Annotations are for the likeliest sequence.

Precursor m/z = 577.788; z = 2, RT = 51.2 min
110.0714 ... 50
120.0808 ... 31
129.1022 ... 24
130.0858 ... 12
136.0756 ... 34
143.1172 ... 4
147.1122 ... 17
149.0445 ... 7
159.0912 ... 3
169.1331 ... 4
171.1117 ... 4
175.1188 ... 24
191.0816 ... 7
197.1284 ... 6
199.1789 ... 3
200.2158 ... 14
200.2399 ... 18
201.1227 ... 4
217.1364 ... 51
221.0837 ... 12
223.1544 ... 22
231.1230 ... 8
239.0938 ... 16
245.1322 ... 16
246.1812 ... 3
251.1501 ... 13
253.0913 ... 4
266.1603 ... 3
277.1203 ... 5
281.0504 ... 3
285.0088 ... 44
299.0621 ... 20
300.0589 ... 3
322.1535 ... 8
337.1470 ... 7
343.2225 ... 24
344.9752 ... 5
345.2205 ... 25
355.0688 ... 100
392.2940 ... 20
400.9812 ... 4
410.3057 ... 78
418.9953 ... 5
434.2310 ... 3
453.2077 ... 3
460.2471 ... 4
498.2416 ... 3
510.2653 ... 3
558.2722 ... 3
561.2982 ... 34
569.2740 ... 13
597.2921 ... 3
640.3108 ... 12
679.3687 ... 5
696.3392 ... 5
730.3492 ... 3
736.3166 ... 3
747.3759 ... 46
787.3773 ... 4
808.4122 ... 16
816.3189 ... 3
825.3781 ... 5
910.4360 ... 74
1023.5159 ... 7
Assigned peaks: 175.1188 y1+, 345.2205 y3+, 460.2471 y4+, 561.2982 y5+, 747.3759 y6+, 910.4360 y7+, 1023.5159 y8+, 245.1322 b2+, 730.3492 y6-NH3+, 217.1364 a2+, 569.2740 precursor-NH3++, 136.0756 Y immonium, 159.0912 W immonium
Peptide matches:
- MLYWTDAVR, 99%
Monoisotopic mass: 1153.5590 Da
Bond coverage: 7 of 8
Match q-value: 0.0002
Source protein: Low-density lipoprotein receptor-related protein 2 isoform X1 (LOC552358, A0A7M7MMM4)
Location: 2569-2577
Organism: Apis mellifera
Neutral mass: 1153.561 Da

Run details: The specimen is from Apis mellifera. Protein cleavage by trypsin. Instrument for these spectra: Q Exactive.